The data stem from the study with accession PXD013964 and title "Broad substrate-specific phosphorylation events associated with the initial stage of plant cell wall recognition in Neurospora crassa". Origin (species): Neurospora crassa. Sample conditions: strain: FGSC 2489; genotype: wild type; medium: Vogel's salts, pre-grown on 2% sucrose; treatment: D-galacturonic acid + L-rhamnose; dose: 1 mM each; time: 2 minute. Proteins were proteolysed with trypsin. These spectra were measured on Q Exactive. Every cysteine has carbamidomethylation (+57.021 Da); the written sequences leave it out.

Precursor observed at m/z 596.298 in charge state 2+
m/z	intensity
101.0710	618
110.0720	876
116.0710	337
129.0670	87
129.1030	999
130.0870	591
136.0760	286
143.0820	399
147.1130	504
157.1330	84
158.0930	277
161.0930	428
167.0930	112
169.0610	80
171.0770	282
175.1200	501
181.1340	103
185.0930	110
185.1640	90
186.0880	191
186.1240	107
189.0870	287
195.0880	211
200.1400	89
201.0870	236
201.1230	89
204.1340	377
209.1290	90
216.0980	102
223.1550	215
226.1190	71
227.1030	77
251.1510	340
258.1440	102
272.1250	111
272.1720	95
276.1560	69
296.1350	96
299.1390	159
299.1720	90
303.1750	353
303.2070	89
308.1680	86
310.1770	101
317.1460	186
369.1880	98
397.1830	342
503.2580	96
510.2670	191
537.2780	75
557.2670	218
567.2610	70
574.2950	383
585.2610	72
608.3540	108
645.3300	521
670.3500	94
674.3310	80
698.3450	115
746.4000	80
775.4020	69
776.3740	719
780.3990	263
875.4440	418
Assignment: TSQVMAAAEQR
Match confidence: very likely
Not ruled out: none
Chemical formula: C47H82N16O18S | Backbone bonds with an ion: 8 of 10 | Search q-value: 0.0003 | Order taken from the database: T1-S2, A8-E9
Ion assignments: 101.0710 [Imm-Q] | 158.0930 [y1-NH3] | 161.0930 [a2] | 171.0770 [b2-H2O] | 175.1200 [y1] | 189.0870 [b2] | 272.1250 [AAE internal] | 299.1390 [b3-H2O] | 303.1750 [y2] | 317.1460 [b3] | 503.2580 [y4] | 557.2670 [y5-NH3] | 574.2950 [y5] | 645.3300 [y6] | 776.3740 [y7] | 875.4440 [y8]